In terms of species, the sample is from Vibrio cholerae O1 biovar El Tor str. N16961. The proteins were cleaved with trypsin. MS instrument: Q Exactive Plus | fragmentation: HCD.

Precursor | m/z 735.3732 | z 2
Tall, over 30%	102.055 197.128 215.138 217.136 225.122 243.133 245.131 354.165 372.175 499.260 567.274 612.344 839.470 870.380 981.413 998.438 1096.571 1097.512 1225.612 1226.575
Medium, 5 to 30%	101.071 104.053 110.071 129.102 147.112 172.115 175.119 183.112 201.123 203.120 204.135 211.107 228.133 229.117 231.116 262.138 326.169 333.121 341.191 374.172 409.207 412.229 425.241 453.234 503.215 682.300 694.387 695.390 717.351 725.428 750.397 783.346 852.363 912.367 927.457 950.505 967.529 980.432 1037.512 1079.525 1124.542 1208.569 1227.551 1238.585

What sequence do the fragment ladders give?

Precursor record: m/z 735.3732 | charge 2+ | neutral mass 1468.732 Da.

y-ion series, C-terminus onward, starting at 19.018 (water plus a proton):
y1 147.112: +128.094 = K
y2 204.135: +57.023 = G
y3 341.191: +137.056 = H
y4 412.229: +71.038 = A
y5 499.260: +87.031 = S
y6 612.344: +113.084 = L/I
y7 725.428: +113.084 = L/I
y8 839.470: +114.042 = N
y9 967.529: +128.059 = Q
y10 1096.571: +129.042 = E
y11 1225.612: +129.041 = E
Delta (MH+ - last y): 244.13 = perhaps F + P, or L/I + M (order unknown)

b series, read from the N-terminus, starting from a proton (1.007):
b2 245.131: +244.124 = perhaps F + P, or L/I + M (order unknown)
b3 374.172: +129.041 = E
b4 503.215: +129.043 = E

That gives [gap 244.124]EEQNLLSAHGK; these steps do not settle the rest. L = Leu or Ile.

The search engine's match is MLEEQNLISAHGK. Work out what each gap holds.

The gap of 244.124 is ML, calculated 244.125.
Its calculated mass is 1468.734 Da, and the precursor gives 1468.732.

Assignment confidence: confident, 99%
Interpreted peaks: [(217.14, "a2"), (499.26, "y5"), (372.18, "LEE internal"), (354.17, "LEE-H2O internal"), (245.13, "b2"), (1225.61, "y11"), (839.47, "y8"), (102.06, "E immonium"), (612.34, "y6"), (1096.57, "y10"), (341.19, "y3"), (104.05, "M immonium"), (967.53, "y9"), (725.43, "y7"), (374.17, "b3"), (101.07, "Q immonium"), (129.10, "y1-H2O"), (950.51, "y9-NH3"), (147.11, "y1"), (204.14, "y2"), (412.23, "y4"), (110.07, "H immonium"), (503.22, "b4")]